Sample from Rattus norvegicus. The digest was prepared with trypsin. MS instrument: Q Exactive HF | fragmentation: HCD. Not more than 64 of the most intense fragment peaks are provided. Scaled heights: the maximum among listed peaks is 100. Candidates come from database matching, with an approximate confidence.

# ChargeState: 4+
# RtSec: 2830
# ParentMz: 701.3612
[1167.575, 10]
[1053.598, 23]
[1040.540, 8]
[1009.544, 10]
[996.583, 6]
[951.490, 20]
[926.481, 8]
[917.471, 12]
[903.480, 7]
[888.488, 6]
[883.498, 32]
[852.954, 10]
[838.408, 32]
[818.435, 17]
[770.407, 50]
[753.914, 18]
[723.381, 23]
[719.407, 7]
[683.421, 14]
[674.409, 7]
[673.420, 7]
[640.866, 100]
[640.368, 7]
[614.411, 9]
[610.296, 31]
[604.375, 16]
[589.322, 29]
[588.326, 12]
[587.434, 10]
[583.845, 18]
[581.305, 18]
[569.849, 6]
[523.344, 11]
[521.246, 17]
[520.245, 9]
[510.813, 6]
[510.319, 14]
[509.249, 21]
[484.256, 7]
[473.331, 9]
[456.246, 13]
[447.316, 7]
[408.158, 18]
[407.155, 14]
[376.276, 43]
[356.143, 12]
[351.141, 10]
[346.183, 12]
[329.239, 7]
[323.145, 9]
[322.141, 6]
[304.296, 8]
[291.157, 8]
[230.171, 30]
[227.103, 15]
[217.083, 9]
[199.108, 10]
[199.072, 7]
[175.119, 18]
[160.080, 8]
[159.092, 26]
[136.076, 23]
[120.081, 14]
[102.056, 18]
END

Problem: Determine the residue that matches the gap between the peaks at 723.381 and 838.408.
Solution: A residue mass of 115.027, that of aspartate (D), matches the observed gap of 115.027.

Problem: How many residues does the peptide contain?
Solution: Residue count: 20.

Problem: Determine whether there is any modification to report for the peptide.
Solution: Yes, report a TMT 6/10/11-plex tag on the N-terminus and a TMT 6/10/11-plex tag on K1.

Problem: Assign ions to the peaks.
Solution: 175.119 [y_1 +R], 346.183 [y_3 +GN], 509.249 [y_4 +Y], 610.296 [y_5 +T], 723.381 [y_6 +L], 838.408 [y_7 +D], 951.490 [y_8 +L], 1167.575 [y_10 +SE], 587.434 [b_1 +[TMT6plex]-K[TMT6plex]], 510.319 [b_5++], 583.845 [b_6++ +F], 640.866 [b_7++ +N], 753.914 [b_9++ +PE], 818.435 [b_10++ +E], 926.481 [b_12++ +SE], 1040.540 [b_14++ +LD], 852.954 [b_11-H2O++], 917.471 [b_12-H2O++], 199.072 [int ES-H2O], 199.108 [int PE-CO], 217.083 [int ES], 227.103 [int PE], 322.141 [int TYG], 356.143 [int PEE], 102.056 [Imm-E], 120.081 [Imm-F], 136.076 [Imm-Y], 230.171 [cleaved tag]

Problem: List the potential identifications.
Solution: [TMT6plex]-K[TMT6plex]PGMFFNPEESELDLTYGNR
Estimated probability: 0.99

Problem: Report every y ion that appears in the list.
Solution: y1, y3, y4, y5, y6, y7, y8 and y10.